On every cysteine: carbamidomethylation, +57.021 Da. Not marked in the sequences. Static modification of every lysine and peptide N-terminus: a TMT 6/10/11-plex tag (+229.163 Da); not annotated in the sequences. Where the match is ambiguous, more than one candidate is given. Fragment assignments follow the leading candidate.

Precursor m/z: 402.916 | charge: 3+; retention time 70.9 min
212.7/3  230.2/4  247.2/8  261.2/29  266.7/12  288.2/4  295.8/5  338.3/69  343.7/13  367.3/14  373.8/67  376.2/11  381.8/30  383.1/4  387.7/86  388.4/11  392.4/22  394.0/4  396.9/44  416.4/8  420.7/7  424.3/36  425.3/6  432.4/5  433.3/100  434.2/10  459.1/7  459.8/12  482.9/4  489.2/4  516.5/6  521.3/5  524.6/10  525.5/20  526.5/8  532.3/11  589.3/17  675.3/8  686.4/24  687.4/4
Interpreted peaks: 376.2: y1 +K | 433.3: y2 +G | 532.3: y3 +V | 266.7: y3++ | 589.3: y4 +G | 686.4: y5 +P | 343.7: y5++ | 392.4: y6++ +P | 420.7: y7++ +G | 367.3: b1 +H | 424.3: b2 +G | 212.7: b2++ | 521.3: b3 +P | 261.2: b3++ | 675.3: b5 +PG | 338.3: b5++ | 387.7: b6++ +V | 416.4: b7++ +G | 396.9: p-H2O+++ | 425.3: b2 13C | 434.2: y2 13C | 687.4: y5 13C
Best match: HGPPGVGK [secure, 99%]
Modifications: only the fixed ones
Elemental formula: C49[13C]8H93N13[15N]2O13
Calculated monoisotopic mass: 1205.7286 Da
Share of listed intensity explained: 72%
Protein: Lon protease homolog, mitochondrial (Lonp1, Q924S5)
Position in protein: 512-519
Organism: Rattus norvegicus
Measured neutral mass: 1205.726 Da
Order taken from the database: none

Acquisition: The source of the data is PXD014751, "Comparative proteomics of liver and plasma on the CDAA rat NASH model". The sample material stems from Rattus norvegicus. The sample: strain: Han Wistar (RjHan:WI); time: 12 weeks on diet; diet: CDAA and CSAA animals mixed in one TMT plex. Proteins were subjected to digestion with trypsin. Recorded with CID fragmentation (instrument: Orbitrap Fusion Lumos). Fragment masses are of low resolution, good to about 0.5 m/z.